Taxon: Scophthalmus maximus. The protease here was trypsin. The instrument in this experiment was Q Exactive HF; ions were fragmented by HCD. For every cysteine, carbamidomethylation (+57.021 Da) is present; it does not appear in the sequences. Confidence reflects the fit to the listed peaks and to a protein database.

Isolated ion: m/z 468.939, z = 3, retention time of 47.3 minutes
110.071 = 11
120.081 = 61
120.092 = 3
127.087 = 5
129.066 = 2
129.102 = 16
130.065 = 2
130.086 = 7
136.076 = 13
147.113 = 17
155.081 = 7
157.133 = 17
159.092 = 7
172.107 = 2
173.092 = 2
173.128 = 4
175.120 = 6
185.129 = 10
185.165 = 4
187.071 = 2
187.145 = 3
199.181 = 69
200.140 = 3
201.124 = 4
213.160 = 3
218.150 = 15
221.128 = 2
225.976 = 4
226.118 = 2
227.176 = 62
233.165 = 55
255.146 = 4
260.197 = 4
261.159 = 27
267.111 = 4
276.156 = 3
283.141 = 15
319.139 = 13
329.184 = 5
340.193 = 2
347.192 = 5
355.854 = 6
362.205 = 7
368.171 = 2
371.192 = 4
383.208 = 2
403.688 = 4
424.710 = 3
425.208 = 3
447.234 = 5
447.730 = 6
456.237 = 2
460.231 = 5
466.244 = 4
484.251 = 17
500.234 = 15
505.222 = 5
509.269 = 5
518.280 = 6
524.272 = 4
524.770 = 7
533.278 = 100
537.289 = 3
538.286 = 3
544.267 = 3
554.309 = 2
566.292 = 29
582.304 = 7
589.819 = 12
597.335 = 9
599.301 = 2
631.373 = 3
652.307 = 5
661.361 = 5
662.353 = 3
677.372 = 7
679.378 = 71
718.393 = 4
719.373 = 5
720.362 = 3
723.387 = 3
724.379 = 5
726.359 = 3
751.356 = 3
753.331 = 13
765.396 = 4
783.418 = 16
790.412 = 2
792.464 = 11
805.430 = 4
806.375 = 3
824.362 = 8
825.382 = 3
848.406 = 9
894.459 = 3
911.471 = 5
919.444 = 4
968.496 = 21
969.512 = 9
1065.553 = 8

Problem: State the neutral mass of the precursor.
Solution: M = (m/z − 1.00728) × 3 = 1403.795 Da.

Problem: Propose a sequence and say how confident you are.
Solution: {"LLIPGQWIHEAK": "99%"}

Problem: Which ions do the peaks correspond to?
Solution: 110.071 (immonium H); 127.087 (int(PG-CO)); 129.102 (y1-H2O); 130.086 (y1-NH3); 147.113 (y1); 155.081 (int(PG)); 159.092 (immonium W); 199.181 (a2); 200.140 (y2-H2O); 201.124 (y2-NH3); 218.150 (y2); 227.176 (b2); 267.111 (int(HE)); 283.141 (int(PGQ)); 329.184 (y3-H2O); 347.192 (y3); 355.854 (y9+++); 383.208 (y6-H2O++); 447.234 (y7-H2O++); 447.730 (y7-NH3++); 456.237 (y7++); 466.244 (y4-H2O); 484.251 (y4); 524.272 (y9-H2O++); 524.770 (y9-NH3++); 533.278 (y9++); 582.304 (int(PGQWI)); 589.819 (y10++); 597.335 (y5); 783.418 (y6); 911.471 (y7); 968.496 (y8); 1065.553 (y9)